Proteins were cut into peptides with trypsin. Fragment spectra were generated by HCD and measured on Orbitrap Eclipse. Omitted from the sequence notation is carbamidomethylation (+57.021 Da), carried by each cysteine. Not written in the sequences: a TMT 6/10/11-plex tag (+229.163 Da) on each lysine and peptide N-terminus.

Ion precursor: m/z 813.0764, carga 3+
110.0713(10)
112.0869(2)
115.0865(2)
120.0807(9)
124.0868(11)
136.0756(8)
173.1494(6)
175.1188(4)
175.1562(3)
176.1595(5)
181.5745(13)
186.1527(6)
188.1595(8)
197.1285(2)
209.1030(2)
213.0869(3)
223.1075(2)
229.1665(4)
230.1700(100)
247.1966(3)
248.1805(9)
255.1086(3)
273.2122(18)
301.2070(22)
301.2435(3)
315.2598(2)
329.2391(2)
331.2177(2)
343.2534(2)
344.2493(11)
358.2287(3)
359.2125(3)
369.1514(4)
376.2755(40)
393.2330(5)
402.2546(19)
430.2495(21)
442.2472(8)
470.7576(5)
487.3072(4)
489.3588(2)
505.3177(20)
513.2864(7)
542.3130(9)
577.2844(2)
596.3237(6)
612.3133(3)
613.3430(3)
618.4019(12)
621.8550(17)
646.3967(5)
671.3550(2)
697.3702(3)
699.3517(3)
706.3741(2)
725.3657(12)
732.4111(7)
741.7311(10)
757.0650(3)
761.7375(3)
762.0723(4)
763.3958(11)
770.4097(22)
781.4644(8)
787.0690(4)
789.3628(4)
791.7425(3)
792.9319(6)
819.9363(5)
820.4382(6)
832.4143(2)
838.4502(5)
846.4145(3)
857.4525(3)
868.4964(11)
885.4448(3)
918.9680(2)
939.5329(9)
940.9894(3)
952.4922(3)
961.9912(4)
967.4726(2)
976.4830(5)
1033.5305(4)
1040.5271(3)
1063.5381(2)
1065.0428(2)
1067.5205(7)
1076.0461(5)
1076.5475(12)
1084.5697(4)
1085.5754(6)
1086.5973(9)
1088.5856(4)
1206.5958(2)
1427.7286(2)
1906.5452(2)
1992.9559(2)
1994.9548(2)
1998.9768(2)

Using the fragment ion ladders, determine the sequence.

Neutral precursor mass: 2436.207 Da, from m/z 813.0764 at charge 3+.

Start at 19.018 (water plus a proton) and follow the y series from the C-terminus:
y1 376.2755: +357.2577 = K(+229.16)
y2 505.3177: +129.0422 = E
y3 618.4019: +113.0842 = L/I
y4 781.4644: +163.0625 = Y
y5 868.4964: +87.0320 = S
y6 939.5329: +71.0365 = A
y7 1086.5973: +147.0644 = F
How far from the last y ion to MH+? 1350.62 = unidentified residues

b ions read from the N-terminal end; the starting point is a proton (1.007):
b1 301.2070: +300.1997 = A with the terminal +229.16
b2 430.2495: +129.0425 = E
b3 577.2844: +147.0349 = M(+15.99)

Joining the ladders at b 577.2844 and y 1086.5973: 774.34 = unidentified residues

These singly charged ions give only part of the sequence: AEM(+15.99)<gap 774.34>FASYLEK. L stands for leucine or isoleucine, which have the same mass.

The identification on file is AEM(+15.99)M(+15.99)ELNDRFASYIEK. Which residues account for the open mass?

The gap of 774.34 is M(+15.99)ELNDR, calculated 774.333.
Total: 2436.207 Da calculated, 2436.207 Da from the precursor.

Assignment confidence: near certain
Fragment annotation: 230.1700 is tag ion; 376.2755 is y1; 301.2070 is b1; 430.2495 is b2; 505.3177 is y2; 402.2546 is a2; 273.2122 is a1; 621.8550 is y8^2; 618.4019 is y3; 868.4964 is y5; 939.5329 is y6; 120.0807 is immonium F; 1086.5973 is y7; 781.4644 is y4; 136.0756 is immonium Y; 513.2864 is b3-64; 792.9319 is y11^2; 789.3628 is b5-64; 487.3072 is y2-18; 857.4525 is y12^2; 791.7425 is p-64^3; 613.3430 is y8-17^2; 577.2844 is b3; 112.0869 is immonium R-17